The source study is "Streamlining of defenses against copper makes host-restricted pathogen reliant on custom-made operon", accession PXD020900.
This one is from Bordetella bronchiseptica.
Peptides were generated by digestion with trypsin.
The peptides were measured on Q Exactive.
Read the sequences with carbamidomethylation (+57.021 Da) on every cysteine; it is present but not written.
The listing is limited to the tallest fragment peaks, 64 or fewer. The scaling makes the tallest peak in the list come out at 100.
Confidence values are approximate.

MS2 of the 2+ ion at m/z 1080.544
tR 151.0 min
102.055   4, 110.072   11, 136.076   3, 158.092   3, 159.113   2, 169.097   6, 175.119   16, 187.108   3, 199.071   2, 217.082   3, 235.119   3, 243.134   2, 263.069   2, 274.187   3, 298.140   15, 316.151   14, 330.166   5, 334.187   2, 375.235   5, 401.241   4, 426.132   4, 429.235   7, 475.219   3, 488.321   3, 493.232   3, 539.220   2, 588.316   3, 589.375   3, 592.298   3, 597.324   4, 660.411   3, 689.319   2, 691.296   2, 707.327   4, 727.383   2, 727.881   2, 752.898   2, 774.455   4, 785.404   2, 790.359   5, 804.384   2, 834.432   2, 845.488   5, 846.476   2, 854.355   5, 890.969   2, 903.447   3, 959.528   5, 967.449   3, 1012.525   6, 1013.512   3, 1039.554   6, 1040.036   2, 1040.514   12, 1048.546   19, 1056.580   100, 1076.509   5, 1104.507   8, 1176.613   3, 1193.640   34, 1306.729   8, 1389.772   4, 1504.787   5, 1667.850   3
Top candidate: VSELYDM(+15.99)IHPNANATLTVR
Probability: 0.99
Mods: oxidation on M7; Formula: C93H150N26O31S; Intensity explained: 88%; Bond coverage: 16 of 18; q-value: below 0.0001; Taxon: Bordetella bronchiseptica; Precursor neutral mass: 2159.073 Da; Order taken from the database: V1-S2, A14-T15
Fragment matches: y10 = 1056.580, y11 = 1193.640, precursor-CH4SO(2+) = 1048.546, y1 = 175.119, b3-H2O = 298.140, b3 = 316.151, H immonium = 110.072, y12 = 1306.729, b9 = 1104.507, b4 = 429.235, y10-NH3 = 1039.554, b2-H2O = 169.097, y14-CH4SO = 1504.787, y9 = 959.528, y3 = 375.235, a9 = 1076.509, int(SEL) = 330.166, b7 = 854.355, y8 = 845.488, b7-CH4SO = 790.359, y11(2+) = 597.324, y7 = 774.455, b6 = 707.327, int(YDM(+15.99)) = 426.132, E immonium = 102.055, a4 = 401.241, Y immonium = 136.076, b2 = 187.108, y11-H2O(2+) = 588.316, y6 = 660.411, y15-CH4SO = 1667.850, int(SE) = 217.082, b8-CH4SO = 903.447, int(SELY) = 493.232, y2 = 274.187, y4 = 488.321, y11-NH3 = 1176.613, y1-NH3 = 158.092, int(HP) = 235.119, b8 = 967.449, b5 = 592.298, int(SE-H2O) = 199.071, y13(2+) iso1 = 727.881, int(LYDM(+15.99)) = 539.220, b6-H2O = 689.319, y13(2+) = 727.383, int(DM(+15.99)) = 263.069, a2 = 159.113, int(EL) = 243.134